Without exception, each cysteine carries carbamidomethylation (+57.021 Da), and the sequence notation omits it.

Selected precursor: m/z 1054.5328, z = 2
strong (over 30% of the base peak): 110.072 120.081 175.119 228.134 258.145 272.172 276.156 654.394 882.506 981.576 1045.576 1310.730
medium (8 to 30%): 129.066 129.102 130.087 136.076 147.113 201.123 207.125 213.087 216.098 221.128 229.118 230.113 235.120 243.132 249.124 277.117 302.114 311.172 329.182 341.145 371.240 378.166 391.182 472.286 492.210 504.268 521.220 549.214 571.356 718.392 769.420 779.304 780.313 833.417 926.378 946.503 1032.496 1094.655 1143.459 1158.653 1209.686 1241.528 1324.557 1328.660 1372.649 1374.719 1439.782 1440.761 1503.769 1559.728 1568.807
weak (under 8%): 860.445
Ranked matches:
* INTFEETDIVLDM(+15.99)VTVPR, 0.99
Mods: oxidation on M13 | Error: +0.2 ppm | Matched intensity: 55% | Bond coverage: 14 of 17 | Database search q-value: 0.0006
Interpreted peaks:
120.081 → imm. F
175.119 → y1
228.134 → b2
272.172 → y2
311.172 → b3-H2O
329.182 → b3
371.240 → y3
378.166 → int TFE
472.286 → y4
492.210 → int NTFE
571.356 → y5
654.394 → y6-CH4SO
718.392 → y6
769.420 → y7-CH4SO
833.417 → y7
882.506 → y8-CH4SO
946.503 → y8
981.576 → y9-CH4SO
1045.576 → y9
1094.655 → y10-CH4SO
1158.653 → y10
1209.686 → y11-CH4SO
1310.730 → y12-CH4SO
1374.719 → y12
1439.782 → y13-CH4SO
1503.769 → y13
1568.807 → y14-CH4SO

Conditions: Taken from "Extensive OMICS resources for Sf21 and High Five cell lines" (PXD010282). The study's record names Spodoptera frugiperda and Trichoplusia ni. The sample: strain: Sf21; material: cells; extract: tryptic peptides, high pH reversed-phase prefractionated; method: MaxQuant Andromeda peak list, HCD FTMS. The protease here was trypsin. Processing: isotope clusters collapsed and converted to charge 1; other peaks left as measured.